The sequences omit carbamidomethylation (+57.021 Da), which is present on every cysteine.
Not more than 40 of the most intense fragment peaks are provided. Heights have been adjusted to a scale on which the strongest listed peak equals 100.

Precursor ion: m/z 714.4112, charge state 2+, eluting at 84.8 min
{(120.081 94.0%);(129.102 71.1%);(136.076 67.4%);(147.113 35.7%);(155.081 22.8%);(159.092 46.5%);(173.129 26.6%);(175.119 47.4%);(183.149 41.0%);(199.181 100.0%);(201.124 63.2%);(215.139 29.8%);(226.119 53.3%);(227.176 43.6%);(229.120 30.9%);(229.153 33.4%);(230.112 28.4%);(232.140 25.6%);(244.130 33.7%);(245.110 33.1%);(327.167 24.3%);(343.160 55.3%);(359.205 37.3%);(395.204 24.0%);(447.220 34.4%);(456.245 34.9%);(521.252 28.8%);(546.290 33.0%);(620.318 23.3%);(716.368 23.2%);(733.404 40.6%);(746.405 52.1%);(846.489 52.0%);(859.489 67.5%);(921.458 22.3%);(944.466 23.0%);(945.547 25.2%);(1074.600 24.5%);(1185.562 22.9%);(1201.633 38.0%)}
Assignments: 199.181 a2, 129.102 y1-18, 859.489 y8, 343.160 internal LND, 746.405 y7, 227.176 b2, 1201.633 y11, 147.113 y1, 456.245 b4, 447.220 y4, 244.130 y2-18, 245.110 y2-17, 546.290 y5
Candidates, best first: {"LLNDIITVVNADK": "secure, 99%"}
Mods: none; Theoretical neutral mass: 1426.8031 Da; Error: +3.3 ppm; Explained intensity: 39%; Observed mass: 1426.808 Da; Order not shown by the fragments: N3-D4, T7-V8, N10-D12

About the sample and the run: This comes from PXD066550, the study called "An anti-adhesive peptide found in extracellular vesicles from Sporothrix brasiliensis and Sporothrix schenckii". The sample was prepared from Sporothrix sp. enzyme=trypsin. Measured on Orbitrap Exploris 480 (HCD).